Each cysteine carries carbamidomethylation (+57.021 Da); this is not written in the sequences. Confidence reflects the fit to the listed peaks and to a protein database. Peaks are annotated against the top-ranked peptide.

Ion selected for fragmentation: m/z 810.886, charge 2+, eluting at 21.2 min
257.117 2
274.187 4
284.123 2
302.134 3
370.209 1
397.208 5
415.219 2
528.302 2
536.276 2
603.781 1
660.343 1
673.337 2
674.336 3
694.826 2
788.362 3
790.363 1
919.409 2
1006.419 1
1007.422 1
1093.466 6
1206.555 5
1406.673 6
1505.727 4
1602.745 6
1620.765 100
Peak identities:
ion	m/z
y2	274.187
y4	536.276
y5	673.337
y6	788.362
y7	919.409
y9	1093.466
y10	1206.555
y10++	603.781
y12	1406.673
y13	1505.727
b3	302.134
b4	415.219
b5	528.302
y12-H2O++	694.826
b3-H2O	284.123
b4-H2O	397.208
p	1620.765
Peptide: DVSLLSSMDHFDVR
Probability: 99%
Alternatives: -
Molecular formula: C69H109N19O24S
Calculated monoisotopic mass: 1619.7614 Da
Intensity explained: 90%
Bonds covered: 10 of 13
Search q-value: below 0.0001
Protein: non-specific serine/threonine protein kinase (Amuc_1421, B2UKX1)
Position in protein: 430-443
Organism: Akkermansia muciniphila
Neutral mass: 1619.757 Da
Order not fixed by the main ion series: F11-D12, V13-R14

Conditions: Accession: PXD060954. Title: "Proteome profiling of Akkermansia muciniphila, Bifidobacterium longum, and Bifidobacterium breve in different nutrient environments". The analysed material came from Akkermansia muciniphila ATCC BAA-835. Sample details: strain: ATCC BAA-835; treatment: monoculture; medium: BHI base medium; material: cell pellet; time: 24 h. Protease: trypsin. The mass spectrometer was timsTOF Pro.